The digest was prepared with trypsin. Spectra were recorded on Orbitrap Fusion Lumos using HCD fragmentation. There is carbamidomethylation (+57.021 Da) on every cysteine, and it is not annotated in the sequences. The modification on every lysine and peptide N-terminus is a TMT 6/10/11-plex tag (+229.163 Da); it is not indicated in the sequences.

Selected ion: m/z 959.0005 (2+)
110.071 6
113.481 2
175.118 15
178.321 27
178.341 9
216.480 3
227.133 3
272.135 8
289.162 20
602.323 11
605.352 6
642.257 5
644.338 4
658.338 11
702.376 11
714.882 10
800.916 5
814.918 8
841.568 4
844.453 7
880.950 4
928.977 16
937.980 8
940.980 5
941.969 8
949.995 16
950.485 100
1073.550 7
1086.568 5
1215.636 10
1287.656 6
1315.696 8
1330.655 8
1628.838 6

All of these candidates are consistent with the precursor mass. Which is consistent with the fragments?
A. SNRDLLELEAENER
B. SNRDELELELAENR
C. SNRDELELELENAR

Candidate B: SNRDELELELAENR. Matched b and y ions stand at 4 for A, 13 for B and 10 for C.

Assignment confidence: 99%
Labelled peaks:
175.118 y1+
289.162 y2+
602.323 y5+
844.453 y7+
1086.568 y9+
1215.636 y10+
1330.655 y11+
702.376 b4+
1073.550 b7+
658.338 b9++
714.882 b10++
1628.838 b12+
814.918 b12++
272.135 y2-NH3+
949.995 p-H2O++
950.485 p-NH3++